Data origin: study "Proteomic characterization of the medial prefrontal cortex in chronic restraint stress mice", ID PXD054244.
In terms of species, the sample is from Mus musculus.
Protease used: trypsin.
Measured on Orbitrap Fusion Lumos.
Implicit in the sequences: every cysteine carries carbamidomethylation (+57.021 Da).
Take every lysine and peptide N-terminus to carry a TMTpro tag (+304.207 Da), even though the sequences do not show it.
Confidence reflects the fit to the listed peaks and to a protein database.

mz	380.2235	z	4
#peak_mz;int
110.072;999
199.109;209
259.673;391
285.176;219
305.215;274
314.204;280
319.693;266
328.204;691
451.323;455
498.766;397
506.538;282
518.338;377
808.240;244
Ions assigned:
immonium H 110.072
b2(2+) 259.673
tag ion 305.215
b3-NH3(2+) 319.693
b3(2+) 328.204
y1 451.323
b6(2+) 498.766
b2 518.338
Candidate peptides:
  GRHPEDAK | high
PTMs: only the fixed ones
Chemical formula: C53[13C]14H110N16[15N]4O19
Mass error: +2.7 ppm
Share of listed intensity explained: 76%
Protein match: SH3 and multiple ankyrin repeat domains protein 1 (Shank1, D3YZU1)
Observed mass: 1516.865 Da
Order taken from the database: G1-R2, P4-D6